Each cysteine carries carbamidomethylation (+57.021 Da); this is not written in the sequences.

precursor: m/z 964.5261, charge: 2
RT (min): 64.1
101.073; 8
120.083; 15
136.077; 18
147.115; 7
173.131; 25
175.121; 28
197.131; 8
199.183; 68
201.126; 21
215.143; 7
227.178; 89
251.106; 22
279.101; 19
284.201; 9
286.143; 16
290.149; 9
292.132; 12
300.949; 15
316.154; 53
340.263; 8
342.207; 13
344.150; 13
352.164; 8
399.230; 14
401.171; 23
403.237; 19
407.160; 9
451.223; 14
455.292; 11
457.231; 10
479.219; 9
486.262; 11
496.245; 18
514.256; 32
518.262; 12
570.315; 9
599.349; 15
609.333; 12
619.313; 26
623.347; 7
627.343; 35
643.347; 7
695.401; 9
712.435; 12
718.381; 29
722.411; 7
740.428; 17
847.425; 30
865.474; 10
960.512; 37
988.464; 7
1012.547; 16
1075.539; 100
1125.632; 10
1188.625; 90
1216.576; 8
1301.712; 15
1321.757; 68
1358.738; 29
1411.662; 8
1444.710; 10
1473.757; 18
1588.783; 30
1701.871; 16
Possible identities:
- SIDYQPVIFEIDYVVK, 90%
Modified residues: none
Monoisotopic mass: 1926.9979 Da
Mass error: +20.6 ppm
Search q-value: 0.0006
Source protein: GntR family transcriptional regulator (RAK27_00285, A0AAW9JZY2)
Organism: Carnobacterium maltaromaticum
Ion assignments: y11 1321.757 | b3 316.154 | a2 173.131 | b2 201.126 | imm Y 136.077 | y8 1012.547 | imm F 120.083 | a4 451.223 | y7 865.474 | y9 1125.632 | b4 479.219 | imm Q 101.073 | y1 147.115 | y5 623.347

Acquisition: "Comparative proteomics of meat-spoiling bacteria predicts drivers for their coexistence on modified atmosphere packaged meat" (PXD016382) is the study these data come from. Sample details: material: bacterial cells; medium: meat simulation medium; time: exponential growth phase. Proteins were digested with trypsin. Spectra from Q Exactive HF-X, fragmentation method HCD.